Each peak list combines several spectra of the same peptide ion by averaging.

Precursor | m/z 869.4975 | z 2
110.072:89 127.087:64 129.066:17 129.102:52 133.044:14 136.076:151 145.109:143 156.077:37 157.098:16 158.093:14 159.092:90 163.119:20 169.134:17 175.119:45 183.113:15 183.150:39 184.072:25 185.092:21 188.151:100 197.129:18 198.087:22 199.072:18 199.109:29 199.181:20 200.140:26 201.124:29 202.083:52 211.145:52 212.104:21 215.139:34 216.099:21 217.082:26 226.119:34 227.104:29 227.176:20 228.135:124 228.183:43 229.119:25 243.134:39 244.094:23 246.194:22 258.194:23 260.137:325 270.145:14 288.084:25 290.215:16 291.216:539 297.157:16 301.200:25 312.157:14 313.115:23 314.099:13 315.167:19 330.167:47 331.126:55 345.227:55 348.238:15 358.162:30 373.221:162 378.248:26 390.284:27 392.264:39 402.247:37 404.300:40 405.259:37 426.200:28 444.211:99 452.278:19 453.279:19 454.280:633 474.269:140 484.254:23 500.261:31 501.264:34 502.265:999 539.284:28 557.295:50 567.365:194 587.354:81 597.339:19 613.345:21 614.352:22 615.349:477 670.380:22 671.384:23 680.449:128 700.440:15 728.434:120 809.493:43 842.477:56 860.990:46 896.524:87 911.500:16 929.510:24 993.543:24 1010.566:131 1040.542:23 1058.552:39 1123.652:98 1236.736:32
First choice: (itraq4)-DLEIINSELIYK(itraq4)
Confidence: 99%
PTMs: an iTRAQ 4-plex tag on the N-terminus and an iTRAQ 4-plex tag on K12 | Formula: C74[13C]6H132N16[15N]2O24 | Share of listed intensity explained: 77% | Order taken from the database: none
Fragment ions: 136.076: immonium Y; 145.109: tag ion; 184.072: internal NS-H2O; 199.072: internal SE-H2O; 199.181: internal II-CO; 200.140: internal IN-CO; 202.083: internal NS; 215.139: internal LE-CO; 217.082: internal SE; 227.176: internal II; 228.135: internal IN; 243.134: internal LE; 260.137: b1; 291.216: y1; 297.157: internal INS-H2O; 312.157: internal SEL-H2O; 313.115: internal NSE-H2O; 315.167: internal INS; 330.167: internal SEL; 331.126: internal NSE; 345.227: a2; 373.221: b2; 444.211: internal INSE; 454.280: y2; 474.269: a3; 484.254: b3-H2O; 502.265: b3; 567.365: y3; 587.354: a4; 597.339: b4-H2O; 615.349: b4; 680.449: y4; 700.440: a5; 728.434: b5; 809.493: y5; 842.477: b6; 860.990: precursor-NH3^2+; 896.524: y6; 911.500: b7-H2O; 929.510: b7; 993.543: y7-NH3; 1010.566: y7; 1040.542: b8-H2O; 1058.552: b8; 1123.652: y8; 1236.736: y9

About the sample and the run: The sample was sourced from Plasmodium falciparum. Fragmentation type: HCD.